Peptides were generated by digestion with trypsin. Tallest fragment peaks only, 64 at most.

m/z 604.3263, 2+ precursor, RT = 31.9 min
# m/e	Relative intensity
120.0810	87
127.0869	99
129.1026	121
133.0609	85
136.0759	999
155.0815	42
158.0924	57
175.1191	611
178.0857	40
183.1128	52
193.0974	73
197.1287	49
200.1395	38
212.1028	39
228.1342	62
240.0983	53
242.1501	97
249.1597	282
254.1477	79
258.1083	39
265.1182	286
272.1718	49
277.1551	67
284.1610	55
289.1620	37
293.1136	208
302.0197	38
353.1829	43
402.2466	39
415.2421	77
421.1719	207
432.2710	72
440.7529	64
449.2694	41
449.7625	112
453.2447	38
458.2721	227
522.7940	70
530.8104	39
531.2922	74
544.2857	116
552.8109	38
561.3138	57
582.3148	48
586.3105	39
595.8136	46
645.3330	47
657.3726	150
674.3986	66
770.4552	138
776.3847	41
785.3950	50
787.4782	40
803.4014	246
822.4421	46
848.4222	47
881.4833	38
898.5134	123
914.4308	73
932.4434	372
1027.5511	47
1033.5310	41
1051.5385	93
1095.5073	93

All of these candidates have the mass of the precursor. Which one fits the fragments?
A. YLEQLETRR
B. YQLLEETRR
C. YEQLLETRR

C fits best. Number of matched b and y ions: 8 for A, 6 for B and 11 for C.

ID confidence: 99%
Peak annotations:
136.0759 → immonium Y
175.1191 → y1
265.1182 → a2
458.2721 → y7^2+
293.1136 → b2
421.1719 → b3
657.3726 → y5-NH3
770.4552 → y6-NH3
898.5134 → y7-NH3
544.2857 → y4-NH3
449.7625 → y7-NH3^2+
242.1501 → int(QL)
415.2421 → y3-NH3
432.2710 → y3
522.7940 → y8^2+
674.3986 → y5
561.3138 → y4
158.0924 → y1-NH3
240.0983 → int(EQ-H2O)
1027.5511 → y8-NH3
595.8136 → p-NH3^2+
449.2694 → y7-H2O^2+
776.3847 → b6
1033.5310 → b8
787.4782 → y6
258.1083 → int(EQ)
Looks chimeric with: IYEGTNEINR (2+), giving b2 277.1551, y2 289.1620, y3 402.2466, y4 531.2922, y5 645.3330, y7 803.4014, y8 932.4434, y9 1095.5073